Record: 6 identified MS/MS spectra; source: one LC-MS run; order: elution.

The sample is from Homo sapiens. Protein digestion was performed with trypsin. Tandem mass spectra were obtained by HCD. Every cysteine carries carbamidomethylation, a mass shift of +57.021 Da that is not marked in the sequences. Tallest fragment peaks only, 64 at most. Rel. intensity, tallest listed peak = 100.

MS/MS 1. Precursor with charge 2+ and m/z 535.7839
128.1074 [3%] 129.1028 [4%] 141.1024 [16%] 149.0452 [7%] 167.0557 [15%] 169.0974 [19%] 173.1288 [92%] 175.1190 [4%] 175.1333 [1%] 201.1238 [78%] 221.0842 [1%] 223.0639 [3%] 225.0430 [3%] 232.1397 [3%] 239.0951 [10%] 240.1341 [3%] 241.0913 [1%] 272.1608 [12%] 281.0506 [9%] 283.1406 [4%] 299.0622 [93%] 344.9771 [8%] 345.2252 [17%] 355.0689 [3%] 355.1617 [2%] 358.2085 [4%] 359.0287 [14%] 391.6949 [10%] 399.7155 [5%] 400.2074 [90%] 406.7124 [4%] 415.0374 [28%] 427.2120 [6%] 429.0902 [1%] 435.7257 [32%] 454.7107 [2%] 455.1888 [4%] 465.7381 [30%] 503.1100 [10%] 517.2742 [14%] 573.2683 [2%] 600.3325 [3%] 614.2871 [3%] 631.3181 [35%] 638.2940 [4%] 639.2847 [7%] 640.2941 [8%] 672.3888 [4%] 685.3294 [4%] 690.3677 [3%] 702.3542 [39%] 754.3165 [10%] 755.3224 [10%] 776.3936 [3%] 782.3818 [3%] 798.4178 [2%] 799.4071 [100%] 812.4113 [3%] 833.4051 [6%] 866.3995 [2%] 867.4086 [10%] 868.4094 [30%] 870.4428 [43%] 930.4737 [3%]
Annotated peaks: 799.41 y8 | 173.13 a2 | 400.21 y8++ | 201.12 b2 | 870.44 y9 | 702.35 y7 | 631.32 y6 | 435.73 y9++ | 169.10 int(AP) | 345.23 y3 | 141.10 int(AP-CO) | 517.27 y5 | 272.16 b3 | 391.69 y8-NH3++ | 427.21 y9-NH3++ | 685.33 y7-NH3 | 455.19 int(PANGN(deam)) | 175.12 y1 | 283.14 int(PAN) | 614.29 y6-NH3 | 240.13 int(APA) | 232.14 y2 | 782.38 y8-NH3
Top candidate: SIAPANGN(deam)LGR - near certain
Formula: C44H75N15O16 | Calculated mass: 1069.5516 Da | Error: +1.5 ppm | Backbone bonds with an ion: 8 of 10 | Protein's organism: Homo sapiens

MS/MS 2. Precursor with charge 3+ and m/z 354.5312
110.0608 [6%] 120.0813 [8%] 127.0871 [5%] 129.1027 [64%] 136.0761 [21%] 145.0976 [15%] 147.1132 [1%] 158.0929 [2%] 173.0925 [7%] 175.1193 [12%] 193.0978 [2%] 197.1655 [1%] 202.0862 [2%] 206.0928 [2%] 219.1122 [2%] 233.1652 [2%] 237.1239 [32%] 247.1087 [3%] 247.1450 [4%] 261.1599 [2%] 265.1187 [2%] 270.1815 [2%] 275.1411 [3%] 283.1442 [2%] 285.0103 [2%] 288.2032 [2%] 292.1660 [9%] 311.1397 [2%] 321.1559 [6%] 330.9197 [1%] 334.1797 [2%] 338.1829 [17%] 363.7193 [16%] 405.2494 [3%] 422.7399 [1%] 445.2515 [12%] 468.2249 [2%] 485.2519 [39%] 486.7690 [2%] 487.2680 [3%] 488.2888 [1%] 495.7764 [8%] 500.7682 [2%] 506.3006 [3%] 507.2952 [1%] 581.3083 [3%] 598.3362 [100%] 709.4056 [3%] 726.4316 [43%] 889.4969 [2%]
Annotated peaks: 598.34 y4 | 726.43 y5 | 485.25 y3 | 237.12 int(TY-CO) | 136.08 Y immonium | 338.18 y2 | 363.72 y5++ | 145.10 a2 | 175.12 y1 | 445.25 y6++ | 292.17 int(YK) | 120.08 F immonium | 495.78 y7++ | 173.09 b2 | 321.16 y2-NH3 | 247.11 int(TY-H2O) | 405.25 int(YKL) | 581.31 y4-NH3 | 709.41 y5-NH3 | 506.30 int(TYKL) | 486.77 y7-H2O++ | 158.09 y1-NH3 | 468.22 y3-NH3 | 265.12 int(TY) | 283.14 int(FY-CO) | 261.16 int(LF) | 233.17 int(LF-CO) | 889.50 y6 | 311.14 int(FY)
Top candidate: ATYKLFYR - near certain
Formula: C52H76N12O12 | Calculated mass: 1060.5706 Da | Error: +1.1 ppm | Backbone bonds with an ion: 7 of 7 | Protein's organism: Homo sapiens

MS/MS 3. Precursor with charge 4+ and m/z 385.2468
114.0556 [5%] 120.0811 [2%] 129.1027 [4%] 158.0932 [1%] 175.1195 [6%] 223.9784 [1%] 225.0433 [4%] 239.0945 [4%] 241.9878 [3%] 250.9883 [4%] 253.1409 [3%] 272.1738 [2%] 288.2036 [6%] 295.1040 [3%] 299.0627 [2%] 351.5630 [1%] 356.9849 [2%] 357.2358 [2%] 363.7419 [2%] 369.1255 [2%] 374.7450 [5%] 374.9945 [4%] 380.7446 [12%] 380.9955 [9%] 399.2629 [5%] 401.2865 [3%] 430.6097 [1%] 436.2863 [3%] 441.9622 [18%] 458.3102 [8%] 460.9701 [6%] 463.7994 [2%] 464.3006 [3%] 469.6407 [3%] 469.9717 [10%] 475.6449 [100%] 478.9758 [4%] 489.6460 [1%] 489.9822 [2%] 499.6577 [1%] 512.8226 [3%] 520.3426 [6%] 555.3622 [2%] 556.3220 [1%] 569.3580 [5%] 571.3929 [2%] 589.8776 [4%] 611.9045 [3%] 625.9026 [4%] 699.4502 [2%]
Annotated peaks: 475.64 y12+++ | 441.96 y11+++ | 380.74 precursor-H2O++++ | 381.00 precursor-NH3++++ | 458.31 y4 | 175.12 y1 | 288.20 y2 | 520.34 y9++ | 399.26 y10+++ | 114.06 b1 | 589.88 y10-NH3++ | 401.29 y3 | 356.98 y12++++ | 357.24 y12++++ isotope | 463.80 y8++ | 571.39 y5 | 699.45 y6 | 158.09 y1-NH3
Top candidate: (ac)-ATKRLARQLGLIR - near certain
Formula: C67H124N24O17 | Calculated mass: 1536.9576 Da | Error: +0.3 ppm | Backbone bonds with an ion: 11 of 12 | Protein's organism: Homo sapiens

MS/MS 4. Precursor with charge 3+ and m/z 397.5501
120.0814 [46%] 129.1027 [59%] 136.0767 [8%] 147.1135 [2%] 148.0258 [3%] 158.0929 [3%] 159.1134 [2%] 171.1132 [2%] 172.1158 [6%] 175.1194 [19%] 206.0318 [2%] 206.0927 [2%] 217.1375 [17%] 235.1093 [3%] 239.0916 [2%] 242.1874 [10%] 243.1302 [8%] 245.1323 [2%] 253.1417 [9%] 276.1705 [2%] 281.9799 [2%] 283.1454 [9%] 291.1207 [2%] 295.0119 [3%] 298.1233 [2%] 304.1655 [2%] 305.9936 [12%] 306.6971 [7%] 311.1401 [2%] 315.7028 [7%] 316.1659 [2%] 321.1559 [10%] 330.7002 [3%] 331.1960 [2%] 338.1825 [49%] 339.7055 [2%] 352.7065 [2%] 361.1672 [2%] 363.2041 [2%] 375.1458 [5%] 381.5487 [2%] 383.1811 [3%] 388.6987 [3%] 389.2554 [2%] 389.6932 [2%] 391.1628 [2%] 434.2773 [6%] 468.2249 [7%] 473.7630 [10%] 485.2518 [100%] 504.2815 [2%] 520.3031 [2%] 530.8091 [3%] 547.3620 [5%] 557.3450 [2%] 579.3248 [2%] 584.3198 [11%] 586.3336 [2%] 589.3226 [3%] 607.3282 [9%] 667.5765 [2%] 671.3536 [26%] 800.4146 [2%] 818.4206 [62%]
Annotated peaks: 485.25 y3 | 818.42 y6 | 338.18 y2 | 120.08 F immonium | 671.35 y5 | 175.12 y1 | 217.14 a2 | 584.32 y4 | 242.19 int(LK) | 473.76 y7++ | 321.16 y2-NH3 | 607.33 b5 | 283.15 int(FY-CO) | 136.08 Y immonium | 243.13 y3++ | 468.22 y3-NH3 | 235.11 int(FS) | 589.32 b5-H2O | 158.09 y1-NH3 | 800.41 y6-H2O | 311.14 int(FY) | 363.20 int(KFS) | 245.13 b2 | 389.26 int(LKF) | 304.17 b5++ | 276.17 int(KF)
Top candidate: MLKFSVFYR - near certain
Formula: C58H87N13O12S | Calculated mass: 1189.6318 Da | Error: -2.8 ppm | Backbone bonds with an ion: 7 of 8 | Protein's organism: Homo sapiens

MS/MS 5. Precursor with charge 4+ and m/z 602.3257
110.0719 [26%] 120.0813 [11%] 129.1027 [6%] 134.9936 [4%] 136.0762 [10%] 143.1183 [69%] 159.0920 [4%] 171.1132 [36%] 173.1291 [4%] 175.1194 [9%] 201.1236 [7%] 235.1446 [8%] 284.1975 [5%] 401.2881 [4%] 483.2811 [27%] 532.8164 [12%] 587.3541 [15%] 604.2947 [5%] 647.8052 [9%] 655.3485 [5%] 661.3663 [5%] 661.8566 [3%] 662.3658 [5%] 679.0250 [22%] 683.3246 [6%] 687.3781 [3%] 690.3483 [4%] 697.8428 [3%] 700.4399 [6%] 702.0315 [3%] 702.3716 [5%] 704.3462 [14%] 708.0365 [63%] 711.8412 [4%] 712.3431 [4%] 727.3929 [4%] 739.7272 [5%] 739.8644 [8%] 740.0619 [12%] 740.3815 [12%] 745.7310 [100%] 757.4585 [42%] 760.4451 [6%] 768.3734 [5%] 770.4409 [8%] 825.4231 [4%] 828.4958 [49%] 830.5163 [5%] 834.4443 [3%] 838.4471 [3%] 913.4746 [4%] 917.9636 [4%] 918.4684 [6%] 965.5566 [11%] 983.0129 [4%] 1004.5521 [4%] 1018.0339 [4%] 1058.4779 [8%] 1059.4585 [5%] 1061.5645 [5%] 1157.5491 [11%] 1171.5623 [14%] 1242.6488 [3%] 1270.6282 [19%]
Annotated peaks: 745.73 y20+++ | 143.12 a2 | 708.04 y19+++ | 828.50 y8 | 757.46 y7 | 171.11 b2 | 483.28 y9++ | 110.07 H immonium | 679.03 y18+++ | 587.35 y5 | 532.82 y10++ | 965.56 y9 | 175.12 y1 | 201.12 int(LS) | 700.44 y6 | 284.20 b3 | 655.35 y17+++ | 173.13 int(LS-CO) | 1018.03 y18++ | 401.29 y3 | 661.86 y12++
Top candidate: AVLSAEQLRDEEVHAGLGELLR with an M+1 precursor - very likely
Formula: C103H173N31O35 | Calculated mass: 2404.2710 Da | Backbone bonds with an ion: 13 of 21 | Protein's organism: Homo sapiens

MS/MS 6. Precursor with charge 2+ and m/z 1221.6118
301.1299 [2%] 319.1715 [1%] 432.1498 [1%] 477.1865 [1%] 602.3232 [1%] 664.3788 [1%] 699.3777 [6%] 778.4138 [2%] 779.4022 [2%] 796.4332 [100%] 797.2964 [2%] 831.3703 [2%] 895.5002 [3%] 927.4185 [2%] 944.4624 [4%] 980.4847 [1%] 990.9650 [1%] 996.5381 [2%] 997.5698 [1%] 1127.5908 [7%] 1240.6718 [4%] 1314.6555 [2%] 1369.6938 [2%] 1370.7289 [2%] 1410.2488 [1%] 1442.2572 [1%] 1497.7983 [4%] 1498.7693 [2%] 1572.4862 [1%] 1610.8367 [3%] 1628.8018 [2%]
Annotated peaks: 796.43 y8 | 1127.59 y11 | 699.38 y7 | 944.46 b8 | 1497.80 y14 | 1240.67 y12 | 1610.84 y15 | 895.50 y9 | 779.40 y8-NH3 | 927.42 b8-NH3 | 831.37 b7 | 996.54 y10 | 301.13 b2 | 1314.66 b11 | 778.41 y8-H2O | 1369.69 y13 | 602.32 y6 | 319.17 y3
Top candidate: NWSTDLNIQEIMTVPPPSVSGR with an M+1 precursor - very likely; NWSTDLNIQ(deam)EIMTVPPPSVSGR - long shot
Formula: C106H169N29O35S | Calculated mass: 2440.2057 Da | Backbone bonds with an ion: 12 of 21 | Protein's organism: Homo sapiens